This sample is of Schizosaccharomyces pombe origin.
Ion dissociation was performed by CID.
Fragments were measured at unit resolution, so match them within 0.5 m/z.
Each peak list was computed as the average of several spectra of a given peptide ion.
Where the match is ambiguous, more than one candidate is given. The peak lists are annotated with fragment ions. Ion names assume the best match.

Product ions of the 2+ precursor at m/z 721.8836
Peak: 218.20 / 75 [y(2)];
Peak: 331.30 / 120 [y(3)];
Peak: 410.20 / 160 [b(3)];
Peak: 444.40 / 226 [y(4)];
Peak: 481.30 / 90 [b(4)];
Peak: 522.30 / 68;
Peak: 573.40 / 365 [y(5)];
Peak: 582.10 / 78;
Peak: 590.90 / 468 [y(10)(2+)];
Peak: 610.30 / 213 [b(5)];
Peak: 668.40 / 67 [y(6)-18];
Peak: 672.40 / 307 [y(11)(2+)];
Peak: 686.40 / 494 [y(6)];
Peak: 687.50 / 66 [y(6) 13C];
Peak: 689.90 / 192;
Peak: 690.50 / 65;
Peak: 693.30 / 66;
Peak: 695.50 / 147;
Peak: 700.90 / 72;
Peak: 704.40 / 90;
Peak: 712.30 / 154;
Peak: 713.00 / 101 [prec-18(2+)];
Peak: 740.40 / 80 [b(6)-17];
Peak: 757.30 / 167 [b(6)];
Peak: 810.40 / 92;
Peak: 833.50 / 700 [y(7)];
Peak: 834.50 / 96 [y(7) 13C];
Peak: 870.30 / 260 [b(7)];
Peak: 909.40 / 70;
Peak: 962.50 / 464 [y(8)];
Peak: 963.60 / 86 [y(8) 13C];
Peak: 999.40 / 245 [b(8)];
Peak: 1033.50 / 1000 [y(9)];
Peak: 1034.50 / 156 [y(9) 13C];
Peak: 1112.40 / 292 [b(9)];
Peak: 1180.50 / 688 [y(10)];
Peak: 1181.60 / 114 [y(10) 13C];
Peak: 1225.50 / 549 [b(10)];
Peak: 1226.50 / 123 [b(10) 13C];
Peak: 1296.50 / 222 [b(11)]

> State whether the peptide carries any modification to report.
Yes, it is modified: oxidation on M3.

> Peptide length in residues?
It has 12 residues.

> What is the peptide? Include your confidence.
VYM[Oxidation]AEFLELLAK, 99%

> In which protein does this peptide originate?
Probable pyruvate decarboxylase Pdc101 (pdc101, Q92345), residues 329 to 340.